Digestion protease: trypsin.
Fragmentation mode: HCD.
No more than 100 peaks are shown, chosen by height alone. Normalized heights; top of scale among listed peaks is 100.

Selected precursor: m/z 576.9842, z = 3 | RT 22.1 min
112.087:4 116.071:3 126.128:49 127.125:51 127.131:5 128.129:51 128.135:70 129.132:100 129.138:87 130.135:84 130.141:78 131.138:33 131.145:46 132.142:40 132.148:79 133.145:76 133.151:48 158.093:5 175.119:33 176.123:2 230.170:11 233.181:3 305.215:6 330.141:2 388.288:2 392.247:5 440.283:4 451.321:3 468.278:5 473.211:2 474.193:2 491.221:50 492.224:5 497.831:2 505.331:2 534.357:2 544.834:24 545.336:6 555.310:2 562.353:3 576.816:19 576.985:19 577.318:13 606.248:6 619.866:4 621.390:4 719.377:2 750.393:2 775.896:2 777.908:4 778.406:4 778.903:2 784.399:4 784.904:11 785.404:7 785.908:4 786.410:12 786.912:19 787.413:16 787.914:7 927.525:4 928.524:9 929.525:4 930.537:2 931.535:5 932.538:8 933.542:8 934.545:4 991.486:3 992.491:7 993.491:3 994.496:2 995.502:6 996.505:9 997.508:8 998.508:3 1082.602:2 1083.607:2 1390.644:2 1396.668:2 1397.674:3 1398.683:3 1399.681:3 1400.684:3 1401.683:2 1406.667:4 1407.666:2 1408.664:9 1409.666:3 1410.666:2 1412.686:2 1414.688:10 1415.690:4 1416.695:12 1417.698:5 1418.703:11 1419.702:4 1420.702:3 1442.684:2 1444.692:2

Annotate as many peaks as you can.
y1: 175.119
y5: 491.221
y6: 606.248
b1: 392.247
b2: 505.331
b3: 562.353
b4++: 497.831
b6++: 619.866
y1-NH3: 158.093
y3-NH3: 330.141
y5-H2O: 473.211
y5-NH3: 474.193
a3: 534.357
precursor+++: 576.985
immonium R-NH3: 112.087
whole tag: 305.215
tag reporter: 126.128
tag reporter: 127.125
tag reporter: 127.131
tag reporter: 128.129
tag reporter: 128.135
tag reporter: 129.132
tag reporter: 129.138
tag reporter: 130.135
tag reporter: 130.141
tag reporter: 131.138
tag reporter: 131.145
tag reporter: 132.142
tag reporter: 132.148
tag reporter: 133.145
tag reporter: 133.151
y1 13C: 176.123
y5 13C: 492.224
precursor+++ 13C: 577.318

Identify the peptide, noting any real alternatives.
  (+304.21)-SLGK(+304.21)EDGSGDR: confident, 99%

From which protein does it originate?
X-ray repair cross-complementing protein 5 (XRCC5, P13010, Homo sapiens), residues 168 to 178.

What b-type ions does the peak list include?
b1, b2, b3, b4 and b6.